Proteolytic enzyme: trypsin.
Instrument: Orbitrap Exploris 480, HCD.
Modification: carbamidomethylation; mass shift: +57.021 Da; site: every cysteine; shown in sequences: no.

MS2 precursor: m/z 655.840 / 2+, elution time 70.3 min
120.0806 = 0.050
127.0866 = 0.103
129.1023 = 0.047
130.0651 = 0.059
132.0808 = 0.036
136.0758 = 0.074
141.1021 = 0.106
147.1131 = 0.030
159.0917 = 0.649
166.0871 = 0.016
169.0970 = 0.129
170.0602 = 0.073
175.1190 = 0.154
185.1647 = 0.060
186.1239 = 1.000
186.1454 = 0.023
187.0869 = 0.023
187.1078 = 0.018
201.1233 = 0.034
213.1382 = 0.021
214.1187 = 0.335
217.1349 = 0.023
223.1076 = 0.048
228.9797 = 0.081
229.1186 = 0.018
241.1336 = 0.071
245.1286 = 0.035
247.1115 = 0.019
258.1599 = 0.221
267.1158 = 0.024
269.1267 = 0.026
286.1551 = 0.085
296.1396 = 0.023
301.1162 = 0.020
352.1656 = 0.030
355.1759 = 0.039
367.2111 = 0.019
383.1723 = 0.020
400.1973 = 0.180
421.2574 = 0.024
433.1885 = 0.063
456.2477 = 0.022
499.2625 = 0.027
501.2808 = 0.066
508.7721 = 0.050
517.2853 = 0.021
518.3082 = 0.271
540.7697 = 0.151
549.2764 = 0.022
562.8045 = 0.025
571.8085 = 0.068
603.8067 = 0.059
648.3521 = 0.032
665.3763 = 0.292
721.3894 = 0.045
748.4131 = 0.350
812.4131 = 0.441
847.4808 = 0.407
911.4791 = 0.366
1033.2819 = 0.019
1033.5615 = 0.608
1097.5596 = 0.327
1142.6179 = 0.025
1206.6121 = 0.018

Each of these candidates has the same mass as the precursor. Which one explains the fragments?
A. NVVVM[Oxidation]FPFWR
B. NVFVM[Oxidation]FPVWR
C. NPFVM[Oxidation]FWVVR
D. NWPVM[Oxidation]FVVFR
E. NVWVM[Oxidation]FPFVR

Final answer: E, NVWVM[Oxidation]FPFVR. Count the b and y ions that match: 4 for A, 4 for B, 1 for C, 2 for D and 11 for E.

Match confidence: almost certain, 99%
Assignments:
120.0806  imm(F)
159.0917  imm(W)
175.1190  y1
186.1239  a2
214.1187  b2
217.1349  int FP-CO
245.1286  int FP
247.1115  int VM[Oxidation]
258.1599  int VW-CO
286.1551  int VW
383.1723  b3-NH3
400.1973  b3
421.2574  y3
433.1885  int WVM[Oxidation]
456.2477  y7++
499.2625  b4
501.2808  y4-NH3
518.3082  y4
540.7697  y8-NH3++
648.3521  y5-NH3
665.3763  y5
748.4131  y6-CH4SO
812.4131  y6
847.4808  y7-CH4SO
911.4791  y7
1033.5615  y8-CH4SO
1097.5596  y8